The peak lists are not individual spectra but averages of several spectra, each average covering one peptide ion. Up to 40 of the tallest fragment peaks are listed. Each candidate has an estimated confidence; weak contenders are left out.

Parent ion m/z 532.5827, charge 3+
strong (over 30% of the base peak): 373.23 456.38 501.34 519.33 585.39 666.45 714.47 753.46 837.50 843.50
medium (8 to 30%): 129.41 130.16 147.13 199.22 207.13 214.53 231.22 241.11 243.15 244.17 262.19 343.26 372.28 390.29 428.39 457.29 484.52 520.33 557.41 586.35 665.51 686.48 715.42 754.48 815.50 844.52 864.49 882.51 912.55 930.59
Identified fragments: 147.13 y1 | 262.19 y2 | 390.29 y3 | 519.33 y4 | 666.45 y5 | 753.46 y6 | 882.51 y7 | 343.26 b2 | 456.38 b3 | 585.39 b4 | 714.47 b5 | 843.50 b6 | 930.59 b7 | 130.16 y1-17 | 372.28 y3-18 | 373.23 y3-17 | 501.34 y4-18 | 864.49 y7-18 | 912.55 b7-18 | 428.39 a3 | 557.41 a4 | 686.48 a5 | 457.29 b3 isotope | 520.33 y4 isotope | 586.35 b4 isotope | 715.42 b5 isotope | 754.48 y6 isotope | 844.52 b6 isotope
Rank 1: RWIEEESFEQDK (confident)
Calculated monoisotopic mass: 1594.7264 Da
Backbone bonds with an ion: 10 of 11

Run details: The origin of the sample is Zea mays. Fragmentation: HCD. Fragments were measured at unit resolution, so match them within 0.5 m/z.